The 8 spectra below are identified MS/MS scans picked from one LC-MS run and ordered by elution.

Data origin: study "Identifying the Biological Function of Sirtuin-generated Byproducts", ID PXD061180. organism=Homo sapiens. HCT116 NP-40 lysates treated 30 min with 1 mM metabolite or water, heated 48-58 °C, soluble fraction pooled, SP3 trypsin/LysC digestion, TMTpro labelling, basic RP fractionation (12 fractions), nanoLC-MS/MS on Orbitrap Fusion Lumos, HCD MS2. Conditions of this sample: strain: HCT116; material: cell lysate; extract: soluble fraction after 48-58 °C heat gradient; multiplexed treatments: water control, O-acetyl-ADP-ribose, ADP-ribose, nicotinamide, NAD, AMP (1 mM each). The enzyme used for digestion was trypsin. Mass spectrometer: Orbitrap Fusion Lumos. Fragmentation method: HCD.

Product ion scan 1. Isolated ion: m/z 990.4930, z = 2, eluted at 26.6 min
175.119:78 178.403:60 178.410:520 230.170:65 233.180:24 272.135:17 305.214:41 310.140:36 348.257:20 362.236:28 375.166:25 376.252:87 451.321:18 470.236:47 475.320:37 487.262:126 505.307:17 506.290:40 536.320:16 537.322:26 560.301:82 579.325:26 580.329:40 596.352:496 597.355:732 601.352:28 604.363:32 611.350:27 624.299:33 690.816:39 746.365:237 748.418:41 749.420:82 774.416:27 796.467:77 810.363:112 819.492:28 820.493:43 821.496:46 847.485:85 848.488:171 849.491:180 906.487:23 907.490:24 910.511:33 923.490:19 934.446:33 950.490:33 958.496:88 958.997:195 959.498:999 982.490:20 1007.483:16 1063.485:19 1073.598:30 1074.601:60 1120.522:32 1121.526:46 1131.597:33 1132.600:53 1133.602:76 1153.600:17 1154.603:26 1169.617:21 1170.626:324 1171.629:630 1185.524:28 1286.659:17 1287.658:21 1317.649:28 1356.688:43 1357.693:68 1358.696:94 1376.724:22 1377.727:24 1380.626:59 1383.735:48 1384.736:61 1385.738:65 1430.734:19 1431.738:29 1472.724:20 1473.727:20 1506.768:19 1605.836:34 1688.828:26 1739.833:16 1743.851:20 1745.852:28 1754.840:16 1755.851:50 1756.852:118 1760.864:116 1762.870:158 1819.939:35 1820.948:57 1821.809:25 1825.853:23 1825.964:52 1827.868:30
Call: [+304.2071]-GM[+15.9949]DADPYNPVLPTNR
Conf.: 90%
From protein: RNA polymerase II-associated protein 3 (RPAP3, Q9H6T3)
Interpreted peaks:
y1: 175.119
y2-NH3: 272.135
cleaved tag: 305.214
b1: 362.236
y4-NH3: 470.236
y4: 487.262
b3-CH4SO: 560.301
b3: 624.299
b5-CH4SO: 746.365
y7: 796.467
b5: 810.363
y8: 910.511
p-CH4SO++: 958.496
p-CH4SO++ 13C: 958.997
b8-CH4SO: 1120.522
y10-NH3: 1153.600
y10: 1170.626
y12: 1356.688
y12 13C: 1357.693
y12 13C2: 1358.696
Probable second peptide in the scan: [+304.2071]-AVESGVPQPPDPPVQR (2+, m/z 989.04): b2 475.320, y5 596.352, b3 604.363, b5 748.418, b6 847.485

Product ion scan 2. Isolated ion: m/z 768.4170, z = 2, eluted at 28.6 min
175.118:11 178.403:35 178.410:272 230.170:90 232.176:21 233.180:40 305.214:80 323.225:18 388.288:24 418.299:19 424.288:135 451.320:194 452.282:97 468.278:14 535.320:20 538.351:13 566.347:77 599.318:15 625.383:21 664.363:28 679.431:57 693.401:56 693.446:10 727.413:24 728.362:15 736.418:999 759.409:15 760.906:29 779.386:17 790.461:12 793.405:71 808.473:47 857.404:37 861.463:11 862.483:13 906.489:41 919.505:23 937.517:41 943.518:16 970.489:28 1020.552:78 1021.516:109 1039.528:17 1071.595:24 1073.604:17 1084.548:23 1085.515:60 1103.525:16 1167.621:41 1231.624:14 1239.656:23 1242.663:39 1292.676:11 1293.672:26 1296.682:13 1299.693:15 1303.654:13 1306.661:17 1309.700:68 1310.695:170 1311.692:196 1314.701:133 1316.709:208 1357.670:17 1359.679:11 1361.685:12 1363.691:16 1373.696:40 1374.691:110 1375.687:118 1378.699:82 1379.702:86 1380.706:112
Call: [+304.2071]-FM[+15.9949]EDIEK[+304.2071]
Conf.: 90%
From protein: Endoribonuclease Dicer (DICER1, Q9UPY3)
Interpreted peaks:
cleaved tag: 305.214
a1: 424.288
y1: 451.320
b1: 452.282
b2-CH4SO: 535.320
b2: 599.318
b3-CH4SO: 664.363
y3: 693.446
b3: 728.362
p-CH4SO++: 736.418
p-H2O++: 759.409
b4-CH4SO: 779.386
y4-H2O: 790.461
y4: 808.473
y5-H2O: 919.505
y5: 937.517
y6-CH4SO: 1020.552
b6-CH4SO: 1021.516
y6: 1084.548
b6: 1085.515

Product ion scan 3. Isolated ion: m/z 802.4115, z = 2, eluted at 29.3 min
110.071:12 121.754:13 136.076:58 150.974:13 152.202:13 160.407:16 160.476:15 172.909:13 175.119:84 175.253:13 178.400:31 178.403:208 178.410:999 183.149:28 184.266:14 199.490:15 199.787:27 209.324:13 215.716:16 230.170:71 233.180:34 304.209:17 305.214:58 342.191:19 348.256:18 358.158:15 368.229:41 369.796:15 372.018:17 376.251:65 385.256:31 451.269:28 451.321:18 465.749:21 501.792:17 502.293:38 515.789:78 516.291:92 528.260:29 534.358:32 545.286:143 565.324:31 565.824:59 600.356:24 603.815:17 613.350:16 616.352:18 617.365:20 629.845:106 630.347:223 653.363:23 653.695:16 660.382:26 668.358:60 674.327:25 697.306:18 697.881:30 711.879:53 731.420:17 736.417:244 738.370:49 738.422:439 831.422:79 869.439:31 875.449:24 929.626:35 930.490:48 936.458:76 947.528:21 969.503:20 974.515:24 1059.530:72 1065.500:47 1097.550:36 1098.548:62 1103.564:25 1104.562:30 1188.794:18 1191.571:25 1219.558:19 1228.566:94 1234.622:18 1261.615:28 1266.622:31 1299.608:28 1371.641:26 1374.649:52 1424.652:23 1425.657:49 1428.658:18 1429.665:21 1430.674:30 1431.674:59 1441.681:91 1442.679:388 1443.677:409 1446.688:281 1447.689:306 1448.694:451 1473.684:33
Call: [+304.2071]-AYEYVEC[+57.0215]PIR
Conf.: 90%
From protein: Holocytochrome c-type synthase (HCCS, P53701)
Interpreted peaks:
imm. Y: 136.076
y1: 175.119
cleaved tag: 305.214
a1: 348.256
y3-NH3: 368.229
b1: 376.251
y3: 385.256
y4-NH3: 528.260
y4: 545.286
b3: 668.358
y5: 674.327
b4: 831.422
b5: 930.490
y7: 936.458
b6: 1059.530
y8: 1065.500
a7: 1191.571
b7: 1219.558
y9: 1228.566

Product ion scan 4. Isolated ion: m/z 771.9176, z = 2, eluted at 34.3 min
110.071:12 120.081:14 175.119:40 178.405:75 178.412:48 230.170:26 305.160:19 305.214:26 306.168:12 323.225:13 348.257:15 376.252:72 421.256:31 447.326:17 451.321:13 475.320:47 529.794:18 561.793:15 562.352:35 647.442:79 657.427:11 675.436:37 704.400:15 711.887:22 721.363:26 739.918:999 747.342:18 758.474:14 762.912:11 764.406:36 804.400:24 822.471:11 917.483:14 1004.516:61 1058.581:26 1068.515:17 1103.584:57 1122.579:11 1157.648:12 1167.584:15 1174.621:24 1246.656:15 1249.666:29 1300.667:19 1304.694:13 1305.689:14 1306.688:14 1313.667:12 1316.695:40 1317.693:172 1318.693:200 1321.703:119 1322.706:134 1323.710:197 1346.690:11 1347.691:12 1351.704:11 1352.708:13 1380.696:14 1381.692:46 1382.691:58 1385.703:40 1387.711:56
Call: [+304.2071]-AVSIM[+15.9949]GNEVFR
Conf.: 90%
From protein: Intermembrane lipid transfer protein VPS13C (VPS13C, Q709C8)
Interpreted peaks:
imm. F: 120.081
y1: 175.119
y2-NH3: 305.160
cleaved tag: 305.214
a1: 348.257
b1: 376.252
y3: 421.256
a2: 447.326
b2: 475.320
b3: 562.352
a4: 647.442
b4-H2O: 657.427
b4: 675.436
y6: 721.363
p-CH4SO++: 739.918
b5-CH4SO: 758.474
p-H2O++: 762.912
y7-CH4SO: 804.400
b5: 822.471
y8-CH4SO: 917.483
y9-CH4SO: 1004.516
b8-CH4SO: 1058.581
y9: 1068.515
y10-CH4SO: 1103.584
b8: 1122.579
b9-CH4SO: 1157.648
y10: 1167.584

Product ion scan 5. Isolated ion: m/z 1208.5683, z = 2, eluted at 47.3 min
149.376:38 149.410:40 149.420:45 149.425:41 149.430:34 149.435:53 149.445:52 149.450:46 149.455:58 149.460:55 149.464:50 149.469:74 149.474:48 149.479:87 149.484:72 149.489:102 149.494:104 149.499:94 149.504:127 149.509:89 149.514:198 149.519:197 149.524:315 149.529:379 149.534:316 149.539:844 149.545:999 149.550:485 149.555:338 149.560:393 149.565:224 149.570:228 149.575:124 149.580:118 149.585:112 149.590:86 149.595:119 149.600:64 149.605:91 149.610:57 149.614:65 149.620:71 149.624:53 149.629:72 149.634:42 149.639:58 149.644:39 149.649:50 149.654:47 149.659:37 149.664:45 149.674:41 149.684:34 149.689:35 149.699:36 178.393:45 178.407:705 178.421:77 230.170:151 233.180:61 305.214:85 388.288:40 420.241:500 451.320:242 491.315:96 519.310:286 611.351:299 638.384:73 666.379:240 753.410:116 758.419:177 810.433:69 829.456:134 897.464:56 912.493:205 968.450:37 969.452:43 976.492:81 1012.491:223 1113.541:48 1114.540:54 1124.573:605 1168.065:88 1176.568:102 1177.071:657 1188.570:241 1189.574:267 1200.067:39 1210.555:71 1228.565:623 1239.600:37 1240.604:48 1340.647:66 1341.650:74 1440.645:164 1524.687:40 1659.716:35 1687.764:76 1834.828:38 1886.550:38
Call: [+304.2071]-DVFSGSDTDPDM[+15.9949]AFC[+57.0215]K[+304.2071]
Conf.: 99%
From protein: Multifunctional procollagen lysine hydroxylase and glycosyltransferase LH3 (PLOD3, O60568)
Interpreted peaks:
cleaved tag: 305.214
b1: 420.241
y1: 451.320
a2: 491.315
b2: 519.310
y2: 611.351
a3: 638.384
b3: 666.379
b4: 753.410
y3: 758.419
b5: 810.433
y4: 829.456
b6: 897.464
y5-CH4SO: 912.493
y5: 976.492
b7: 1012.491
b8: 1113.541
b8 13C: 1114.540
y7-CH4SO: 1124.573
p-CH4SO++: 1176.568
y7: 1188.570
y7 13C: 1189.574
b9-H2O: 1210.555
b9: 1228.565
y8-CH4SO: 1239.600
y8-CH4SO 13C: 1240.604
y9-CH4SO: 1340.647
y9-CH4SO 13C: 1341.650
b11: 1440.645

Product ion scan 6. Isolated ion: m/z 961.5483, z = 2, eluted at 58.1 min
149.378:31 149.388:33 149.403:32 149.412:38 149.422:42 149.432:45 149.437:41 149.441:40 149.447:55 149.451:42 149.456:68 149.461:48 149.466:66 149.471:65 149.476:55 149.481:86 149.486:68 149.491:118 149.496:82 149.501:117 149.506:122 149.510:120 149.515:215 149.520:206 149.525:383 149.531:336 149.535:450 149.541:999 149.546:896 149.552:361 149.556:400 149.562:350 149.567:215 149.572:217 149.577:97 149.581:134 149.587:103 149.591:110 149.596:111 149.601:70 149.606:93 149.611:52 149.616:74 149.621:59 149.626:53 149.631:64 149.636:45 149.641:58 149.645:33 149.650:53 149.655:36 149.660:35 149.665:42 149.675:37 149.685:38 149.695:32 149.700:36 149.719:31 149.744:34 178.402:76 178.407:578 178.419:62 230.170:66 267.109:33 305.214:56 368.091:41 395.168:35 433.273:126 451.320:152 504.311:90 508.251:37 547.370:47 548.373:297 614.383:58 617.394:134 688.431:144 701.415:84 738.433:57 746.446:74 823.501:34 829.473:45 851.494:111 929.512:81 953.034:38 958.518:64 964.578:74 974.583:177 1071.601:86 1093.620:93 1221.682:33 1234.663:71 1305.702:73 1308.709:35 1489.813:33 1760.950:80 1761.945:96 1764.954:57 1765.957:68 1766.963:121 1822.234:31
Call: [+304.2071]-QALAYLEQSYK[+304.2071]
Conf.: 90%
From protein: Nuclear pore complex protein Nup93 (NUP93, Q8N1F7)
Interpreted peaks:
cleaved tag: 305.214
b1: 433.273
y1: 451.320
b2: 504.311
y2: 614.383
b3: 617.394
b4: 688.431
y3: 701.415
a5: 823.501
y4: 829.473
b5: 851.494
p-NH3++: 953.034
y5: 958.518
b6: 964.578
y6: 1071.601
b7: 1093.620
b8: 1221.682
y7: 1234.663
y8: 1305.702
b9: 1308.709
y10: 1489.813

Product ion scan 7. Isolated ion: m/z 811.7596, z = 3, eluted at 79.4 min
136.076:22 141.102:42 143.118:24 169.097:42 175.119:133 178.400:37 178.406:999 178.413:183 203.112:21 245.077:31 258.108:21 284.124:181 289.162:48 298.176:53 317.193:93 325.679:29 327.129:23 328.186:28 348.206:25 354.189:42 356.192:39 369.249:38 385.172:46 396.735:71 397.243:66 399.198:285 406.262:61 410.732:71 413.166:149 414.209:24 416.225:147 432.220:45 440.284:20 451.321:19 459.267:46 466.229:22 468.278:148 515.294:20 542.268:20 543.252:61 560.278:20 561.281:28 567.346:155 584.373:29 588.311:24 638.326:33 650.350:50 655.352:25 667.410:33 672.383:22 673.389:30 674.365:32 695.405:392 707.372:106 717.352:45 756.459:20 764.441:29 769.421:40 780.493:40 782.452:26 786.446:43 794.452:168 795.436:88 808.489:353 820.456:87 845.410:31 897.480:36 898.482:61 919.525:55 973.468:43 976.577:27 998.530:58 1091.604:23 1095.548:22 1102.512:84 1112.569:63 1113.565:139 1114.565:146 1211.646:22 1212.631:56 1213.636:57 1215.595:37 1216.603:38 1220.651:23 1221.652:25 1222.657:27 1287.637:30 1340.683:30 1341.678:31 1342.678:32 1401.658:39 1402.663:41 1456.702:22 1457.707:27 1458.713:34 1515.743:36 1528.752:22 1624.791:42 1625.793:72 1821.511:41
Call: [+304.2071]-TPM[+15.9949]GIVLDALEQQEEGINR
Conf.: 90%
From protein: PRA1 family protein 3 (ARL6IP5, O75915)
Interpreted peaks:
y1: 175.119
y2: 289.162
b1: 406.262
y4: 459.267
y9-NH3++: 543.252
y5: 588.311
b3: 650.350
b4: 707.372
y6: 717.352
b5-CH4SO: 756.459
b5: 820.456
y7: 845.410
b6: 919.525
y8: 973.468
y9: 1102.512
y10: 1215.595
y10 13C: 1216.603
y12: 1401.658
y12 13C: 1402.663

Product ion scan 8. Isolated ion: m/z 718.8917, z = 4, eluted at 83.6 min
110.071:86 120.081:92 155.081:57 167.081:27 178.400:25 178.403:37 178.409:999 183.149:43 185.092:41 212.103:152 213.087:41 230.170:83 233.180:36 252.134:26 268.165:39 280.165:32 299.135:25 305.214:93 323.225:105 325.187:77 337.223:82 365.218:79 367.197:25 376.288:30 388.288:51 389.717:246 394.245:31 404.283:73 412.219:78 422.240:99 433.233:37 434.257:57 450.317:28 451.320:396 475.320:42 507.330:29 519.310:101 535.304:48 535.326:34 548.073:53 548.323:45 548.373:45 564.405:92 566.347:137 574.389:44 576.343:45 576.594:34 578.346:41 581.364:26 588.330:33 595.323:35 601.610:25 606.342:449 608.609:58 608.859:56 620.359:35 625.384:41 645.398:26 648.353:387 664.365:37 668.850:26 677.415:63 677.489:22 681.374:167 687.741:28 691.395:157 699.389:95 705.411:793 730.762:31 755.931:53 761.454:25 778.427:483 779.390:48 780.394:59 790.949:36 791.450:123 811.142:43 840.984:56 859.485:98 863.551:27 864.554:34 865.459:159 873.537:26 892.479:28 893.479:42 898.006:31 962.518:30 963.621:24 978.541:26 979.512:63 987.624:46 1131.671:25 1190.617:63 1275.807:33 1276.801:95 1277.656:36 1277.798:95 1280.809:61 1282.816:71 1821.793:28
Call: [+304.2071]-ETAVPGPLGIEDISPNLSPDDK[+304.2071]
Conf.: 99%
From protein: TP53-binding protein 1 (TP53BP1, Q12888)
Interpreted peaks:
internal PGP: 252.134
internal AVP: 268.165
internal SPN: 299.135
cleaved tag: 305.214
internal PNL: 325.187
internal PGPL: 365.218
y4++: 389.717
internal ISPN: 412.219
internal PGPLG: 422.240
y5++: 433.233
b1: 434.257
y1: 451.320
b2: 535.304
internal PGPLGI: 535.326
y2: 566.347
a3: 578.346
b3-H2O: 588.330
y8++: 595.323
b3: 606.342
a4: 677.415
y3: 681.374
b4: 705.411
y4: 778.427
b6: 859.485
y5: 865.459
y6: 978.541